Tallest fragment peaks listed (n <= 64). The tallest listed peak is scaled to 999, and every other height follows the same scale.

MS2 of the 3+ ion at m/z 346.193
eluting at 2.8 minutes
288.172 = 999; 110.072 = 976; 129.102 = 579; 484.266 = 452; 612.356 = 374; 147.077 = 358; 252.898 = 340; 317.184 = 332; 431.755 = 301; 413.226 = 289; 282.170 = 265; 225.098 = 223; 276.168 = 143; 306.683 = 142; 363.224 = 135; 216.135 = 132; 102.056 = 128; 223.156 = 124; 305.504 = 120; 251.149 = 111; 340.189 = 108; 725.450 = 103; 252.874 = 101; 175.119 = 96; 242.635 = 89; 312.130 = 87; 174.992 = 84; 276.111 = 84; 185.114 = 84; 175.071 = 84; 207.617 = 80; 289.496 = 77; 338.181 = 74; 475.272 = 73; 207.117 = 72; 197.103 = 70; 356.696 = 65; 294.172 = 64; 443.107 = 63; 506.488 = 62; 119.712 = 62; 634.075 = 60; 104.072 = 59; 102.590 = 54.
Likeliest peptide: SSHLKAHTR
Match confidence: firm, 99%
Mods: none; Chemical formula: C43H73N17O13; Matched intensity: 69%; Bonds covered: 8 of 8; Protein: Krueppel-like factor 10 (KLF10, Q13118); Protein positions: 383-391
Peak annotations: 110.07 immonium H, 147.08 a2, 175.07 b2, 175.12 y1, 197.10 int SH-CO, 207.12 y3 2+, 223.16 int HL-CO, 225.10 int SH, 242.64 y4 2+, 251.15 int HL, 276.17 y2, 288.17 y7 3+, 306.68 y5 2+, 312.13 b3, 317.18 y8 3+, 338.18 int SHL, 340.19 parent-H2O 3+, 363.22 y6 2+, 413.23 y3, 431.76 y7 2+, 475.27 y8 2+, 484.27 y4, 612.36 y5, 725.45 y6

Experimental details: Sample origin: Homo sapiens. HLA class I peptidomes were profiled by immunoprecipitation and LC-MS/MS across several cancer cell lines and primary fibroblasts to examine how protein abundance and turnover shape antigen presentation. Peptides from multiple allelic binding specificities were identified, and binding motifs were determined. The experiment used HCD for fragmentation.